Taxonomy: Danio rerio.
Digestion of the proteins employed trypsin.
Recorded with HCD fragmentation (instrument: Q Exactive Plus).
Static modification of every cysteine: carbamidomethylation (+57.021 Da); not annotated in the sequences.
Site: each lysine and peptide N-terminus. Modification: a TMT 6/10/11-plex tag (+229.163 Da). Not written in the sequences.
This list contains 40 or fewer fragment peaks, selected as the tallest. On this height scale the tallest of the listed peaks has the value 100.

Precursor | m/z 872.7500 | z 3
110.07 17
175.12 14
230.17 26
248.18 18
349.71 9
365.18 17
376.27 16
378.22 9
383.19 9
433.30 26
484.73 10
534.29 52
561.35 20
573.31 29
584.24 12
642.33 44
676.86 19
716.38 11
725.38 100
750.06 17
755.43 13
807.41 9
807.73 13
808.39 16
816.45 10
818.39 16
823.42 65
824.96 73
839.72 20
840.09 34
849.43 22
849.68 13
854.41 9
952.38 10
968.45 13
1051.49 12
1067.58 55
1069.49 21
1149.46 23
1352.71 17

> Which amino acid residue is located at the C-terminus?
Lysine, K.

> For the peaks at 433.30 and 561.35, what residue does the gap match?
With a residue mass of 128.06, glutamine (Q) matches the gap of 128.05.

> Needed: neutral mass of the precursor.
Multiplying (m/z − 1.00728) by 3 gives a neutral mass of 2615.228 Da.

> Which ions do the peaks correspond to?
110.07: Imm-H; 230.17: intact tag; 349.71: y4^2+; 376.27: y1; 378.22: y5^2+; 383.19: internal TPPS; 433.30: y2; 534.29: y9^2+; 561.35: y3; 573.31: b3; 642.33: b4-98; 676.86: y12^2+; 716.38: y13-18^2+; 725.38: y13^2+; 755.43: y5; 840.09: p-98^3+; 854.41: b6-98; 952.38: b6; 968.45: b7-98; 1067.58: y9; 1069.49: b8-98; 1149.46: b8-18; 1352.71: y12

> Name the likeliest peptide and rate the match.
DLDS(+79.97)PDNTPPSTPSGAGHQGK (near certain, 99%)